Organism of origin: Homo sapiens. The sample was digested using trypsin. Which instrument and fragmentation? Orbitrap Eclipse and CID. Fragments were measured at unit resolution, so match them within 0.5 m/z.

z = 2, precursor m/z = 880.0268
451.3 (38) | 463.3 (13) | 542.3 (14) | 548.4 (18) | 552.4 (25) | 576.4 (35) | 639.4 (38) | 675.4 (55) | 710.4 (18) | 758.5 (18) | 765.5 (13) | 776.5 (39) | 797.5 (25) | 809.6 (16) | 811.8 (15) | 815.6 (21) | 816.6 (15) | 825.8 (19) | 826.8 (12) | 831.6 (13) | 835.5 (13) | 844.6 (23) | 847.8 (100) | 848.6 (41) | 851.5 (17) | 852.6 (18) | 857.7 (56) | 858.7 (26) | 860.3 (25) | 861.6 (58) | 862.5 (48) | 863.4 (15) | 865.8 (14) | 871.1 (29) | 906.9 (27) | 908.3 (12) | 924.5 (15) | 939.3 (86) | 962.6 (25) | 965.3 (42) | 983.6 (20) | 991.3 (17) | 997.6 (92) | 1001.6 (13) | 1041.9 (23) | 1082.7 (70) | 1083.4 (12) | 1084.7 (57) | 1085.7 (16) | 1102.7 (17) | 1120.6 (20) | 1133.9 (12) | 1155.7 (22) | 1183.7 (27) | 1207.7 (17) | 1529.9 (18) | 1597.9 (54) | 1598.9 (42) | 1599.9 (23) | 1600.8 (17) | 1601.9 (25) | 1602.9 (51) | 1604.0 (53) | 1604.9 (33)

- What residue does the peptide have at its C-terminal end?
  It is lysine (K).

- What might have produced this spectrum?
  (tmtpro)-GTLVTVSSASTK(tmtpro) (very strong)

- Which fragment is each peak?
  451.3 (y1+ +K(tmtpro)) | 552.4 (y2+ +T) | 639.4 (y3+ +S) | 710.4 (y4+ +A) | 797.5 (y5+ +S) | 983.6 (y7+ +VS) | 1084.7 (y8+ +T) | 1183.7 (y9+ +V) | 463.3 (b2+ +(tmtpro)-GT) | 576.4 (b3+ +L) | 675.4 (b4+ +V) | 776.5 (b5+ +T) | 962.6 (b7+ +VS) | 1120.6 (b9+ +SA) | 1207.7 (b10+ +S) | 758.5 (b5-H2O+) | 1102.7 (b9-H2O+) | 548.4 (a3+) | 871.1 (prec-H2O++) | 1085.7 (y8+ 13C)

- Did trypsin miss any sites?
  None.

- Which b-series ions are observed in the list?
  b2, b3, b4, b5, b7, b9 and b10.

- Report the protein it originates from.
  Immunoglobulin gamma-1 heavy chain (P0DOX5), residues 112 to 123.

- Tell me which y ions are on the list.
  y1, y2, y3, y4, y5, y7, y8 and y9.